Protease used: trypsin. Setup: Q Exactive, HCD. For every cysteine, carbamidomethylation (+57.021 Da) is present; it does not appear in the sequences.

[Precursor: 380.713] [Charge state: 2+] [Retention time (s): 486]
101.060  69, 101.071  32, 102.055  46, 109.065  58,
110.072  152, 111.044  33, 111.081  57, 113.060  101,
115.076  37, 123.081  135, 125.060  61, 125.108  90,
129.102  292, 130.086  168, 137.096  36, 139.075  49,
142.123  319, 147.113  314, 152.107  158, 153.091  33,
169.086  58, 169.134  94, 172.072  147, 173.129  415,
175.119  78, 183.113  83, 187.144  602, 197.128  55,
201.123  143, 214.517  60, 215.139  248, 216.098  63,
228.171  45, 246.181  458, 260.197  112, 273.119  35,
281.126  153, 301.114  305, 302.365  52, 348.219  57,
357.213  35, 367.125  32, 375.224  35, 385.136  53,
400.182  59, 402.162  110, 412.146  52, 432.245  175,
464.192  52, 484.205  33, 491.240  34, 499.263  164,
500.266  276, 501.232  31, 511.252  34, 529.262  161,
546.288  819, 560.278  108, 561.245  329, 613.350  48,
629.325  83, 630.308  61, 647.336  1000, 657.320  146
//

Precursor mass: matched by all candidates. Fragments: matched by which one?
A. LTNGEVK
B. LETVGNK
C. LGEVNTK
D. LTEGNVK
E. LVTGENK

It's A: LTNGEVK. b and y ions matched in the spectrum: 7 for A, 3 for B, 2 for C, 5 for D and 3 for E.

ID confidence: 99%
Interpreted peaks:
m/z 147.113: y1
m/z 246.181: y2
m/z 375.224: y3
m/z 432.245: y4
m/z 546.288: y5
m/z 647.336: y6
m/z 215.139: b2
m/z 129.102: y1-H2O
m/z 130.086: y1-NH3
m/z 228.171: y2-H2O
m/z 357.213: y3-H2O
m/z 529.262: y5-NH3
m/z 629.325: y6-H2O
m/z 630.308: y6-NH3
m/z 197.128: b2-H2O
m/z 187.144: a2
m/z 172.072: internal NG
m/z 216.098: internal TN
m/z 273.119: internal TNG
m/z 301.114: internal NGE
m/z 400.182: internal NGEV
m/z 402.162: internal TNGE
m/z 102.055: immonium E